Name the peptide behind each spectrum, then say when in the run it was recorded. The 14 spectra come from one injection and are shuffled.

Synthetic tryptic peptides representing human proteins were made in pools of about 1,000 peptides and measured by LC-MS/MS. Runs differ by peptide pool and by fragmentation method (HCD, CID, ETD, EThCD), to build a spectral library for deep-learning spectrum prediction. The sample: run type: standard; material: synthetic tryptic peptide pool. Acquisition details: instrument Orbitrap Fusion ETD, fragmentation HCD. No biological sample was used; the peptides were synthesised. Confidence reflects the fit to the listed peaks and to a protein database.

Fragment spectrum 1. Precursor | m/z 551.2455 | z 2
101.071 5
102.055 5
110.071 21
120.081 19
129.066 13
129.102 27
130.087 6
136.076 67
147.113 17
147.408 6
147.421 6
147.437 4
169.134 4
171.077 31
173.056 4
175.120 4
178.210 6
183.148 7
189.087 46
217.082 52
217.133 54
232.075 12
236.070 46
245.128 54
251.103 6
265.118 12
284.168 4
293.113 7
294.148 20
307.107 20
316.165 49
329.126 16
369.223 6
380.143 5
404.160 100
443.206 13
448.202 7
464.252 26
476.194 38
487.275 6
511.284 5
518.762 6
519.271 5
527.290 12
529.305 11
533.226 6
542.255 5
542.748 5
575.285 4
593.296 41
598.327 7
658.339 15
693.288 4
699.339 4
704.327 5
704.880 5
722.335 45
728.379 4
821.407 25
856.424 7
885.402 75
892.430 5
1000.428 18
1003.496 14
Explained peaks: 885.402 -> y7, 136.076 -> imm(Y), 217.082 -> b2, 189.087 -> a2, 722.335 -> y6, 593.296 -> y5, 129.102 -> y1-H2O, 464.252 -> y4, 821.407 -> y7-CH4SO, 294.148 -> y2, 1000.428 -> y8, 147.113 -> y1, 658.339 -> y6-CH4SO, 443.206 -> y7(2+), 529.305 -> y5-CH4SO, 130.087 -> y1-NH3, 380.143 -> b3, 102.055 -> imm(E), 704.327 -> y6-H2O, 575.285 -> y5-H2O
What it could be:
1) TDYEEGLM(+15.99)K [good, 90%]
Retention time: 21.1 min

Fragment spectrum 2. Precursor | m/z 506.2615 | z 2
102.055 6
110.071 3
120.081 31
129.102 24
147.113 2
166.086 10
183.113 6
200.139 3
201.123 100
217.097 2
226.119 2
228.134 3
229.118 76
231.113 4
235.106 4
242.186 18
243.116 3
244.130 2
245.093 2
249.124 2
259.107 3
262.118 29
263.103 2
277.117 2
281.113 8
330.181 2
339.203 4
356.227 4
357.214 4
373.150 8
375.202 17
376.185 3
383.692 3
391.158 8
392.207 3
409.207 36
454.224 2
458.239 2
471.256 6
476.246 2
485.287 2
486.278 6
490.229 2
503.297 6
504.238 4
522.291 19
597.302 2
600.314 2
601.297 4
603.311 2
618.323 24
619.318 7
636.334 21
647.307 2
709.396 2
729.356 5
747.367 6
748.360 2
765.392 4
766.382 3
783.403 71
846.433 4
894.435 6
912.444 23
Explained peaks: 201.123 -> a2, 229.118 -> b2, 783.403 -> y6, 409.207 -> y3, 120.081 -> imm(F), 262.118 -> int. FN, 618.323 -> y5-H2O, 912.444 -> y7, 636.334 -> y5, 522.291 -> y4, 242.186 -> int. LK, 375.202 -> int. FNL, 166.086 -> y1, 281.113 -> y2, 391.158 -> int. EFN, 373.150 -> int. EFN-H2O, 619.318 -> y5-H2O M+1, 102.055 -> imm(E), 894.435 -> y7-H2O, 503.297 -> int. FNLK, 471.256 -> int. NLKD, 504.238 -> int. EFNL, 765.392 -> y6-H2O, 846.433 -> b7, 356.227 -> int. NLK, 357.214 -> int. LKD, 766.382 -> y6-NH3, 392.207 -> y6(2+), 376.185 -> b3, 200.139 -> int. NL-CO, 228.134 -> int. NL, 259.107 -> int. EF-H2O, 383.692 -> y6-NH3(2+), 263.103 -> y2-H2O, 244.130 -> int. KD, 490.229 -> b4, 603.311 -> b5, 249.124 -> int. EF-CO, 277.117 -> int. EF
What it could be:
1) VEFNLKDF [firm, 99%]
Retention time: 43.8 min

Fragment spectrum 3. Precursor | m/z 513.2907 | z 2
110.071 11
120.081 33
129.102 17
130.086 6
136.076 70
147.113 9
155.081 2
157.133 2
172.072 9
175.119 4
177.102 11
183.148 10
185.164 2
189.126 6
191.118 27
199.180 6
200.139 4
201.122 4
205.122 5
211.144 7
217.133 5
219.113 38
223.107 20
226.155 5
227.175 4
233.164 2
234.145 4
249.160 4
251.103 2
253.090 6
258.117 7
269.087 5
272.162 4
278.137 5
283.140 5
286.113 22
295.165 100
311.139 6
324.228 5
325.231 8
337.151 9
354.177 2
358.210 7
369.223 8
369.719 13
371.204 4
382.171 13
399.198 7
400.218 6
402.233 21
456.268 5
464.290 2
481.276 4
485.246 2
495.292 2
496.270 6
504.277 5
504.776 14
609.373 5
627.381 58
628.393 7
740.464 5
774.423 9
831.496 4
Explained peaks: 627.381 -> y6, 286.113 -> b3, 402.233 -> y4, 129.102 -> y1-H2O, 504.776 -> precursor-NH3(2+), 382.171 -> b4-NH3, 172.072 -> b2, 147.113 -> y1, 774.423 -> b8-H2O, 258.117 -> a3, 399.198 -> b4, 628.393 -> y6 M+1, 130.086 -> y1-NH3, 740.464 -> y7, 456.268 -> y9(2+), 269.087 -> b3-NH3, 504.277 -> precursor-H2O(2+), 609.373 -> y6-H2O, 481.276 -> int. PKPAS, 371.204 -> a4, 234.145 -> y2
What it could be:
1) NGNIPKPASK [firm, 99%]
Retention time: 43.7 min

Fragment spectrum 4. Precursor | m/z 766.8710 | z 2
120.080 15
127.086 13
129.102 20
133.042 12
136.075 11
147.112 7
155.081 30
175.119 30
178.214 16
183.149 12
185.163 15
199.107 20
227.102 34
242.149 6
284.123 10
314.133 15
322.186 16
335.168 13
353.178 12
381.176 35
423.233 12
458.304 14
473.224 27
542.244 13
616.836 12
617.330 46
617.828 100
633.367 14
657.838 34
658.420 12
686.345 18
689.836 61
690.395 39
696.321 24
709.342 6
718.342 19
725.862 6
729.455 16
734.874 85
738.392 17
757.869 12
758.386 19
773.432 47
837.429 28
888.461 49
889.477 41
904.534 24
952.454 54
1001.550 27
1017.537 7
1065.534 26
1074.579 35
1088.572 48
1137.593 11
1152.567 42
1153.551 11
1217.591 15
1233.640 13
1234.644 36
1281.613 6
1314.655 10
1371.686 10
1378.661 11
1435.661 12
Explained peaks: 734.874 -> precursor-CH4SO(2+), 689.836 -> y12(2+), 952.454 -> y8, 888.461 -> y8-CH4SO, 1088.572 -> y10-CH4SO, 773.432 -> y7-CH4SO, 1152.567 -> y10, 889.477 -> y8-CH4SO M+1, 690.395 -> y6, 381.176 -> b4, 657.838 -> y12-CH4SO(2+), 155.081 -> b2, 175.119 -> y1, 837.429 -> y7, 1001.550 -> y9-CH4SO, 1065.534 -> y9, 696.321 -> b7, 322.186 -> y2, 314.133 -> int. PES, 120.080 -> imm(F), 633.367 -> y5, 542.244 -> int. PESLD, 127.086 -> a2, 423.233 -> y3, 353.178 -> a4, 757.869 -> precursor-H2O(2+), 1378.661 -> y12, 1153.551 -> y10 M+1, 1314.655 -> y12-CH4SO, 1281.613 -> y11
What it could be:
1) GPPESLDM(+15.99)GPLTFR [firm, 99%]
Retention time: 39.2 min

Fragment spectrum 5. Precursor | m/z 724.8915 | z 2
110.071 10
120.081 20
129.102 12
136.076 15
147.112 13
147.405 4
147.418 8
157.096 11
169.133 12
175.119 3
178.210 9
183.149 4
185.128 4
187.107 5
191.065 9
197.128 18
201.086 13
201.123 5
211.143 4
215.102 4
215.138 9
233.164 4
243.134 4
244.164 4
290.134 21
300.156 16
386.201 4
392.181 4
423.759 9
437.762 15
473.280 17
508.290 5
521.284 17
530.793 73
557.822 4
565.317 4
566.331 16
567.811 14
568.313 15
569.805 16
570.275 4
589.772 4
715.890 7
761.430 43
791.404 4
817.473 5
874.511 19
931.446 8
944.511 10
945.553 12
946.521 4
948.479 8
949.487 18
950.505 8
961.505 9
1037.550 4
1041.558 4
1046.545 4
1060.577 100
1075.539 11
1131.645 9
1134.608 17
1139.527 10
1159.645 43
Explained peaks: 1060.577 -> b11, 530.793 -> b11(2+), 1159.645 -> b12, 761.430 -> b8, 290.134 -> y3, 874.511 -> b9, 197.128 -> int. PV, 473.280 -> b10(2+), 300.156 -> int. LAD, 437.762 -> b9(2+), 945.553 -> b10, 129.102 -> a2, 169.133 -> int. PV-CO, 157.096 -> b2, 110.071 -> imm(H), 1131.645 -> a12, 191.065 -> y2, 715.890 -> precursor-H2O(2+), 187.107 -> int. DV-CO, 508.290 -> b5, 565.317 -> b6, 215.102 -> int. DV, 185.128 -> int. LA
What it could be:
1) VGIHTGPVLADVVGD [firm, 99%]
Retention time: 41.0 min

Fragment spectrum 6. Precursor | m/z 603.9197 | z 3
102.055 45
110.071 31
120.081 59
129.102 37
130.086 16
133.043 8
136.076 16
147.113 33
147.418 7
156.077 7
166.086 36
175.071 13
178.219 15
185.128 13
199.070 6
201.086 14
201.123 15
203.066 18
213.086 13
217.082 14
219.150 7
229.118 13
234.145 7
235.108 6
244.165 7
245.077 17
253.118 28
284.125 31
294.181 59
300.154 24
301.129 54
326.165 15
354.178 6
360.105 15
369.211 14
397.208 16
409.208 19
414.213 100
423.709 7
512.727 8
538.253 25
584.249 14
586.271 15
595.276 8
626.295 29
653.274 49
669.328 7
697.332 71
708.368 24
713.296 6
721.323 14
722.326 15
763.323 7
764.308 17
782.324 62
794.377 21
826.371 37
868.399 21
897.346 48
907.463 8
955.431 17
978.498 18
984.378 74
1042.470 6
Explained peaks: 414.213 -> b3, 984.378 -> y8, 697.332 -> b6, 782.324 -> y6, 294.181 -> y2, 120.081 -> imm(F), 301.129 -> b2, 653.274 -> y5, 897.346 -> y7, 102.055 -> imm(E), 129.102 -> y1-H2O, 826.371 -> b7, 147.113 -> y1, 284.125 -> int. PDA, 110.071 -> imm(H), 626.295 -> b5, 538.253 -> y4, 409.208 -> y3, 203.066 -> int. SD, 764.308 -> y6-H2O, 245.077 -> int. DE, 136.076 -> imm(Y), 130.086 -> y1-NH3, 397.208 -> int. LPDA, 326.165 -> int. LPD, 360.105 -> int. DED, 201.086 -> int. AE, 217.082 -> int. ES, 213.086 -> int. PD, 175.071 -> int. SD-CO, 669.328 -> a6, 199.070 -> int. ES-H2O
What it could be:
1) YHLPDAESDEDEDFK [firm, 99%]
Retention time: 29.2 min

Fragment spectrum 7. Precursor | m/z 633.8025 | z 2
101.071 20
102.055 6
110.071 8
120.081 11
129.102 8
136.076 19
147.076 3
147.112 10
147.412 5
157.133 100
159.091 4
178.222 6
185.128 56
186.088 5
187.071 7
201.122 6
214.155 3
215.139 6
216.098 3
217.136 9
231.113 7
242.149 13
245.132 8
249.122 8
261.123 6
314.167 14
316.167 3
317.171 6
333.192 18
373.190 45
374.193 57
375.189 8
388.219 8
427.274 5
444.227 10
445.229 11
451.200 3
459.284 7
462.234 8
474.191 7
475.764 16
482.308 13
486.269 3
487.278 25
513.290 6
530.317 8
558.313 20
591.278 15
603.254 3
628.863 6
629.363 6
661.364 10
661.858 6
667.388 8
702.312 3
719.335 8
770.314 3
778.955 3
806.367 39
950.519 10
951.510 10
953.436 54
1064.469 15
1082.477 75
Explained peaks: 157.133 -> a2, 1082.477 -> y8, 185.128 -> b2, 953.436 -> y7, 806.367 -> y6, 101.071 -> imm(Q), 333.192 -> y2, 591.278 -> y4, 1064.469 -> y8-H2O, 314.167 -> b3, 120.081 -> imm(F), 147.112 -> y1, 444.227 -> y3-H2O, 462.234 -> y3, 129.102 -> y1-H2O, 719.335 -> y5, 102.055 -> imm(E), 159.091 -> imm(W), 702.312 -> y5-NH3, 316.167 -> y2-NH3, 216.098 -> int. SQ
What it could be:
1) AIEFSQEEWK [firm, 99%]
Retention time: 34.7 min

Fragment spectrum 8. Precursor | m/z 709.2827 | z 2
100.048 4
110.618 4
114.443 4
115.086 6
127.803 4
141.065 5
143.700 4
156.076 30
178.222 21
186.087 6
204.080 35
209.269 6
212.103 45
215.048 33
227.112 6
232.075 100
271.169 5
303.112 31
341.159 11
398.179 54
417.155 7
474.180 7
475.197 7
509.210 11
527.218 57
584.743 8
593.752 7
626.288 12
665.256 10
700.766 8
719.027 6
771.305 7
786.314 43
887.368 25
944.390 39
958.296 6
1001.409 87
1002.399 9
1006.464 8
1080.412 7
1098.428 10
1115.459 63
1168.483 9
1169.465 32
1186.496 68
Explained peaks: 232.075 -> b2, 1001.409 -> y11, 1186.496 -> y13, 1115.459 -> y12, 527.218 -> y6, 398.179 -> y5, 786.314 -> y8, 944.390 -> y10, 204.080 -> a2, 1169.465 -> y13-NH3, 303.112 -> b3, 156.076 -> y1, 887.368 -> y9, 626.288 -> y7, 341.159 -> y4, 509.210 -> y6-H2O, 1098.428 -> y12-NH3, 665.256 -> y14-NH3(2+), 1002.399 -> y11 M+1, 1168.483 -> y13-H2O, 584.743 -> y13-H2O(2+), 700.766 -> precursor-NH3(2+), 593.752 -> y13(2+), 474.180 -> b5, 417.155 -> b4, 186.087 -> int. AN, 227.112 -> y2
What it could be:
1) AC(+57.02)ANGGTC(+57.02)VEGGGAH [firm, 99%]
Retention time: 11.6 min

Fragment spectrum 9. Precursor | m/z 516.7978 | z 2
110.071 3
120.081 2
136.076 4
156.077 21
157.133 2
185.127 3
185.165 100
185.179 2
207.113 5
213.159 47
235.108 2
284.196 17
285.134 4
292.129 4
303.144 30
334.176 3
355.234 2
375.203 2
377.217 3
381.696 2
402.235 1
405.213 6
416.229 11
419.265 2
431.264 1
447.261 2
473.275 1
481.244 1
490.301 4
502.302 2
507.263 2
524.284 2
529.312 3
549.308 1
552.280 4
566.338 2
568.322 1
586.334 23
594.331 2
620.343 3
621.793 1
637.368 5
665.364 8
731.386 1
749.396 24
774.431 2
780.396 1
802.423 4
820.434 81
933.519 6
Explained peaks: 185.165 -> a2, 820.434 -> y7, 213.159 -> b2, 303.144 -> y2, 749.396 -> y6, 586.334 -> y5, 156.077 -> y1, 284.196 -> b3, 416.229 -> y3, 405.213 -> int. IAYG, 933.519 -> y8, 207.113 -> int. AY-CO, 292.129 -> int. AYG, 136.076 -> imm(Y), 285.134 -> y2-H2O, 185.127 -> int. IA, 529.312 -> y4, 334.176 -> int. YGL, 110.071 -> imm(H), 447.261 -> b4, 419.265 -> a4, 120.081 -> imm(F), 157.133 -> int. IA-CO, 235.108 -> int. AY, 375.203 -> y6(2+), 431.264 -> int. GLLF
What it could be:
1) VIAYGLLFH [firm, 99%]
Retention time: 47.4 min

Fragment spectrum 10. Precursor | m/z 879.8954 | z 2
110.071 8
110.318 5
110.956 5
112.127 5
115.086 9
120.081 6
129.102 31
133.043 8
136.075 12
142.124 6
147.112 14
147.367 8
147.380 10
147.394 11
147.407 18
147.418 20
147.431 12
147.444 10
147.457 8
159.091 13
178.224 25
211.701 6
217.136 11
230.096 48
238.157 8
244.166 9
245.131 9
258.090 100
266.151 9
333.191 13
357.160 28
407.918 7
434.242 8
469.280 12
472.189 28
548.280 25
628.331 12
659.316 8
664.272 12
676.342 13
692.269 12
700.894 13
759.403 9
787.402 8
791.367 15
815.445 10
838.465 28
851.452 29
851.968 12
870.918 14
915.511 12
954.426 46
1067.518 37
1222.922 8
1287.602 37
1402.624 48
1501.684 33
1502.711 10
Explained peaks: 258.090 -> b2, 230.096 -> a2, 1402.624 -> y11, 954.426 -> y7, 1287.602 -> y10, 1067.518 -> y8, 1501.684 -> y12, 129.102 -> y1-H2O, 472.189 -> b4, 357.160 -> b3, 548.280 -> y4, 791.367 -> y6, 147.112 -> y1, 676.342 -> y5, 333.191 -> y2, 159.091 -> imm(W), 664.272 -> a6, 136.075 -> imm(Y), 692.269 -> b6, 1502.711 -> y12 M+1, 659.316 -> y5-NH3, 133.043 -> imm(C(cam)), 434.242 -> y3
What it could be:
1) PC(+57.02)VDGYIYDQNTWK [firm, 99%]
Retention time: 36.5 min

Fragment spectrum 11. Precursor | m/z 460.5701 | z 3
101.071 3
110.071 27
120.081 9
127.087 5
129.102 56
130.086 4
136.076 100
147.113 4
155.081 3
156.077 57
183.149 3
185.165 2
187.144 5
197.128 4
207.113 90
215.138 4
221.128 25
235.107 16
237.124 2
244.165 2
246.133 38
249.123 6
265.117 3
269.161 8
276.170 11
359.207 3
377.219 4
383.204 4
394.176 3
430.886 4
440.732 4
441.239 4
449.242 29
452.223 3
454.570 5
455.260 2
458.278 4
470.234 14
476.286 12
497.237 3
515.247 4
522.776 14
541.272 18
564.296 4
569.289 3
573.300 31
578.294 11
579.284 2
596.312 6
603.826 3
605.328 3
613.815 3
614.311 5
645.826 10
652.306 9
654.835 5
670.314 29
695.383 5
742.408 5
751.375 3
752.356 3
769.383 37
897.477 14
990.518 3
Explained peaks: 136.076 -> imm(Y), 207.113 -> a2, 156.077 -> y1, 769.383 -> y7, 573.300 -> y10(2+), 449.242 -> y8(2+), 670.314 -> y6, 110.071 -> imm(H), 221.128 -> int. TF-CO, 541.272 -> y5, 235.107 -> b2, 470.234 -> y4, 897.477 -> y8, 522.776 -> y9(2+), 476.286 -> int. TFKV, 276.170 -> int. FK, 645.826 -> y11-H2O(2+), 652.306 -> y6-H2O, 120.081 -> imm(F), 269.161 -> y2, 249.123 -> int. TF, 654.835 -> y11(2+), 454.570 -> precursor-H2O(3+), 383.204 -> y3, 377.219 -> int. TFK, 564.296 -> y10-H2O(2+), 440.732 -> y8-NH3(2+), 441.239 -> y8-NH3(2+) M+1, 751.375 -> y7-H2O, 265.117 -> int. YT, 752.356 -> y7-NH3, 359.207 -> int. TFK-H2O, 452.223 -> y4-H2O, 237.124 -> int. YT-CO
What it could be:
1) AYTFKVEASNLH [firm, 99%]
Retention time: 29.4 min

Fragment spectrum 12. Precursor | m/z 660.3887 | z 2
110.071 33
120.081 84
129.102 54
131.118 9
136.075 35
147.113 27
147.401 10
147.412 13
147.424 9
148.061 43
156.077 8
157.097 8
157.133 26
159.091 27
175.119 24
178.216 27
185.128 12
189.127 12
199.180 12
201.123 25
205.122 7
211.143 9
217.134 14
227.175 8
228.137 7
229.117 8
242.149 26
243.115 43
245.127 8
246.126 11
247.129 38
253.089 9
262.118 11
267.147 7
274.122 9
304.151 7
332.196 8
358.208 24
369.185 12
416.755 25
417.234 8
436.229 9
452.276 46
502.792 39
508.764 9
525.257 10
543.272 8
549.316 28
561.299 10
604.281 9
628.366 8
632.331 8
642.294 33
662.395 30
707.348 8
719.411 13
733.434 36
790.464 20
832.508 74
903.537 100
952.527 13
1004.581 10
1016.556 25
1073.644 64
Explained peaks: 903.537 -> b9, 832.508 -> b8, 1073.644 -> b11, 129.102 -> int. GV-CO, 452.276 -> b9(2+), 148.061 -> y1, 247.129 -> y2, 733.434 -> b7, 110.071 -> imm(H), 662.395 -> b6, 549.316 -> b5, 242.149 -> int. AVA, 157.133 -> a2, 416.755 -> b8(2+), 185.128 -> b2, 199.180 -> int. II-CO, 436.229 -> b4, 229.117 -> y2-H2O, 227.175 -> int. II, 417.234 -> y4, 157.097 -> int. GV, 304.151 -> y3, 228.137 -> int. NI
What it could be:
1) IAHNIIAVALGVE [firm, 99%]
Retention time: 50.3 min

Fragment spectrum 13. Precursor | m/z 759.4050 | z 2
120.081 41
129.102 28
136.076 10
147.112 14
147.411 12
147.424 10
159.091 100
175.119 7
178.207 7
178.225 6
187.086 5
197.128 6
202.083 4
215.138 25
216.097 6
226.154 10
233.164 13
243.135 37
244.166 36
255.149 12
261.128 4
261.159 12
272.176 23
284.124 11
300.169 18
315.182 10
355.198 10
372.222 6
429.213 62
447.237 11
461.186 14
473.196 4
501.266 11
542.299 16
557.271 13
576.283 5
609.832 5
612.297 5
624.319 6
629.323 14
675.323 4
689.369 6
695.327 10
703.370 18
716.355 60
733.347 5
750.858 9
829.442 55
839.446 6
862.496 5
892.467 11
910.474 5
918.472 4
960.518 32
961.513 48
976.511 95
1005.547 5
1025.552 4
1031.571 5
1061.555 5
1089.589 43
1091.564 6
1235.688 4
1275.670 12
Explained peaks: 159.091 -> imm(W), 976.511 -> y8, 429.213 -> b3, 716.355 -> y6, 829.442 -> y7, 1089.589 -> y9, 120.081 -> imm(F), 243.135 -> b2, 244.166 -> y2, 129.102 -> y1-H2O, 215.138 -> a2, 272.176 -> int. WL-CO, 300.169 -> int. WL, 542.299 -> b4, 147.112 -> y1, 629.323 -> y5, 233.164 -> int. LF-CO, 1275.670 -> y10, 261.159 -> int. LF, 447.237 -> int. WLF, 501.266 -> y4, 226.154 -> y2-H2O, 355.198 -> y3-NH3, 372.222 -> y3, 216.097 -> int. SQ, 689.369 -> b5, 576.283 -> int. EWLF, 612.297 -> y5-NH3, 473.196 -> int. SQEQ
What it could be:
1) LEWLFISQEQPK [firm, 99%]
Retention time: 48.1 min

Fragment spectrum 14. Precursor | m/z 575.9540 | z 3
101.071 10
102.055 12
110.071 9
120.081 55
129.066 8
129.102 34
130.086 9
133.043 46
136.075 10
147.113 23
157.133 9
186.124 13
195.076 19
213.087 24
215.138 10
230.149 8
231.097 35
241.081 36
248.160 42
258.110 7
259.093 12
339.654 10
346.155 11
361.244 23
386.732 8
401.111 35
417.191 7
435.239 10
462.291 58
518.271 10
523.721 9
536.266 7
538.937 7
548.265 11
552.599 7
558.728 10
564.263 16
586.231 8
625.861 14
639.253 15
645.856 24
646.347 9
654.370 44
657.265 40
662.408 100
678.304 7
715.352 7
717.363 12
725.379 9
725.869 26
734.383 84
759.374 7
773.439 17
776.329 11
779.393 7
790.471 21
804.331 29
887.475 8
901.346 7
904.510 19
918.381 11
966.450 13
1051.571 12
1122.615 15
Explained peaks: 662.408 -> y6, 734.383 -> y13(2+), 462.291 -> y4, 120.081 -> imm(F), 133.043 -> imm(C(cam)), 654.370 -> y12(2+), 248.160 -> y2, 657.265 -> b6-H2O, 241.081 -> b2-H2O, 401.111 -> b3-H2O, 231.097 -> a2, 129.102 -> y1-H2O, 804.331 -> b7-H2O, 725.869 -> y13-NH3(2+), 645.856 -> y12-NH3(2+), 147.113 -> y1, 361.244 -> y3, 790.471 -> y7, 904.510 -> y8, 773.439 -> y7-NH3, 1122.615 -> y10, 625.861 -> y11(2+), 186.124 -> int. GK, 102.055 -> a1, 1051.571 -> y9, 259.093 -> b2, 918.381 -> b8-H2O, 346.155 -> int. C(+57.02)GK, 215.138 -> int. LT, 101.071 -> imm(Q), 130.086 -> y1-NH3, 646.347 -> y12-NH3(2+) M+1, 523.721 -> b9-H2O(2+), 725.379 -> y13-H2O(2+), 586.231 -> b5-H2O, 887.475 -> y8-NH3, 230.149 -> y2-H2O, 386.732 -> y7-H2O(2+), 417.191 -> int. C(+57.02)GKA
What it could be:
1) EEC(+57.02)GKAFNQSLTLTK [firm, 99%]
Retention time: 27.8 min